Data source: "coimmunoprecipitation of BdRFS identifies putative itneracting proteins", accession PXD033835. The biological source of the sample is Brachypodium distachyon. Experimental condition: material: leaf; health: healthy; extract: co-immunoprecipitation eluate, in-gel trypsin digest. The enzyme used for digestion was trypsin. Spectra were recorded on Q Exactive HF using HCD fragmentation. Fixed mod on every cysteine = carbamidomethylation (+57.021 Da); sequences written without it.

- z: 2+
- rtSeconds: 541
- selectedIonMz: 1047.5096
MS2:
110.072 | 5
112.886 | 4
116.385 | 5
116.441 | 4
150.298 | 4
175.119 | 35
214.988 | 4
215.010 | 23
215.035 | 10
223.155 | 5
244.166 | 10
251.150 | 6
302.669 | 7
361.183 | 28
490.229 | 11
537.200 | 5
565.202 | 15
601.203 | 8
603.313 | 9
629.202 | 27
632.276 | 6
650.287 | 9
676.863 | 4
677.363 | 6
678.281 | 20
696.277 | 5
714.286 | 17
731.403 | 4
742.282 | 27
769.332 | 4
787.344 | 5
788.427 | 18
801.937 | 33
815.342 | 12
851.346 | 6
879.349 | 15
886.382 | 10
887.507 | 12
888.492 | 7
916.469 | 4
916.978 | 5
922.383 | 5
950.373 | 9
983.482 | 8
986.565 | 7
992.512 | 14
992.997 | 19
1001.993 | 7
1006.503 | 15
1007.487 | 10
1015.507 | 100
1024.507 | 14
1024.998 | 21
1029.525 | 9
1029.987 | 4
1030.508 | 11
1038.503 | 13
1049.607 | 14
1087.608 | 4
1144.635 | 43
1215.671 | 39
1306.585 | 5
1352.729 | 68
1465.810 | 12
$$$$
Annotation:
110.072 → H immonium
175.119 → y_1
223.155 → int HI-28
251.150 → int HI
361.183 → y_3
490.229 → y_4
565.202 → b_6-64
601.203 → a_6
603.313 → y_5
629.202 → b_6
676.863 → y_13^2+
677.363 → y_13^2+ isotope
678.281 → b_7-64
714.286 → a_7
731.403 → y_6
742.282 → b_7
788.427 → y_7
801.937 → y_15^2+
815.342 → b_8-64
851.346 → a_8
879.349 → b_8
886.382 → b_9-64
887.507 → y_8
916.469 → y_18^2+
916.978 → y_18^2+ isotope
922.383 → a_9
950.373 → b_9
986.565 → y_9
1015.507 → p-64^2+
1038.503 → p-18^2+
1087.608 → y_10
1144.635 → y_11
1215.671 → y_12
1306.585 → b_13
1352.729 → y_13
1465.810 → y_14
Interpretation: M(ox)S(fo)GGDHIHAGTVVGKLEGER (fair, 75%) / (fo)-M(ox)SGGDHIHAGTVVGKLEGER (speculative, 15%)
Same sequence; the site is what is uncertain.
Measured neutral mass: 2093.005 Da